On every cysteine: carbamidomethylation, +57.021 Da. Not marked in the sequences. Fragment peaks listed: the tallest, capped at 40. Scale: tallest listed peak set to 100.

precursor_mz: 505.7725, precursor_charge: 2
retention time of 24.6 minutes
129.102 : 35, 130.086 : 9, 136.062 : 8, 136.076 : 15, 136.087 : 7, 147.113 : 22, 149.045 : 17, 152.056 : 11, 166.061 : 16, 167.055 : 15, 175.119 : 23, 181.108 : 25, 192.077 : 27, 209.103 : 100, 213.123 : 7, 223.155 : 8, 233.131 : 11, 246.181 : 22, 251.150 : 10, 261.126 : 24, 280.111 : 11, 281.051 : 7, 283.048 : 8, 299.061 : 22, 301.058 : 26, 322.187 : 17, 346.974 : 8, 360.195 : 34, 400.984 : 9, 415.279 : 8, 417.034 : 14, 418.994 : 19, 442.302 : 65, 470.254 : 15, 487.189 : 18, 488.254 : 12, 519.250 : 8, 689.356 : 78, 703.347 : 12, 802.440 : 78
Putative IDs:
#1 AHLGIEQSR	confident, 99%
Modified residues: none
Error: -0.0 ppm
Matched intensity: 39%
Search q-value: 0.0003
Measured neutral mass: 1009.530 Da
Specificity: one end was not made by the enzyme
Residues whose order the peaks leave open: G4-I5, E6-S8
Peak identities: 175.119 (y1), 181.108 (a2), 209.103 (b2), 322.187 (b3), 470.254 (y8^2), 519.250 (y4), 689.356 (y6), 802.440 (y7)

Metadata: Sample source (organism): Homo sapiens. Cell lysates (1 mg protein) enriched on multiplexed kinase inhibitor beads, eluted, reduced/alkylated, trypsin digested, C18 desalted; 120-min C18 nanoLC gradient, Orbitrap DDA (HCD, 20 dependent scans). Sample details: strain: MOLM-14; material: cells; genotype: NRAS G12C; extract: multiplexed kinase inhibitor bead enrichment. For digestion, trypsin was used. Spectra were acquired by HCD fragmentation; the instrument was Q Exactive HF.